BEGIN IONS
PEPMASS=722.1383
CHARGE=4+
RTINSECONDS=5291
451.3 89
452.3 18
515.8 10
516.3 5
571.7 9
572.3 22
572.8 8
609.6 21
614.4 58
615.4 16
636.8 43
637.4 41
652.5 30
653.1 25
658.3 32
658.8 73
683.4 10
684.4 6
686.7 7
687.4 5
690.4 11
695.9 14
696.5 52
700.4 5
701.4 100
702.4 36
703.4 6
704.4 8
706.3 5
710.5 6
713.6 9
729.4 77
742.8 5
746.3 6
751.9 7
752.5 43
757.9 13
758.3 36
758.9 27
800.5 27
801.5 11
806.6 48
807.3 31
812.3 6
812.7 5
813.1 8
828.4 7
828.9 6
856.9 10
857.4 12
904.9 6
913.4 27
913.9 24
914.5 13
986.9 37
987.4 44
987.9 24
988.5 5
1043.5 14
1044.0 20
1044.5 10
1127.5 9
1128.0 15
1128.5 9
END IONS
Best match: [TMTpro]-SVPHYAAIEPDGNGLM[Oxidation]IVSYK[TMTpro] (prob. 99%)
Theoretical neutral mass: 2884.5290 Da
Precursor mass error: -1.7 ppm
Protein match: NudC domain-containing protein 1 (NUDCD1, Q96RS6)
Order taken from the database: S1-A7, G12-N13
Annotated peaks: 451.3 -> y1; 452.3 -> y1+i; 515.8 -> b7^2; 572.3 -> b8^2; 614.4 -> y2; 615.4 -> y2+i; 636.8 -> b9^2; 683.4 -> y3-18; 701.4 -> y3; 702.4 -> y3+i; 742.8 -> b11^2; 758.9 -> y11^2; 800.5 -> y4; 801.5 -> y4+i; 807.3 -> y12^2; 828.4 -> b13^2; 857.4 -> b14^2; 913.9 -> b15^2; 987.4 -> b16^2; 1044.0 -> b17^2

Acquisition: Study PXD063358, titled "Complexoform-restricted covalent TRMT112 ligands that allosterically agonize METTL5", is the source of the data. The origin of the sample is Homo sapiens. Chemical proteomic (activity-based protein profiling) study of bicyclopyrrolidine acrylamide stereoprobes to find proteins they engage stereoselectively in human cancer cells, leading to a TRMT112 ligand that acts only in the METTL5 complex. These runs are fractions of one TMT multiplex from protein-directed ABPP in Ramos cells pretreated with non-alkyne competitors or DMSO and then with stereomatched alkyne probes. Experimental condition: strain: Ramos; material: cells; extract: streptavidin enrichment of probe-labelled proteins (protein-directed ABPP); method: TMT multiplex, MS3, Orbitrap; multiplexed conditions: DMSO or competitors FWG-1A, FWG-1B, FWG-2A, FWG-2B (50 µM, 3 h) followed by alkyne probes FWG-3A, FWG-3B, FWG-4A, FWG-4B (10 µM, 1 h); fraction: 08. The protease used was trypsin. Fragmentation = CID. Fragment tolerance: 0.5 m/z.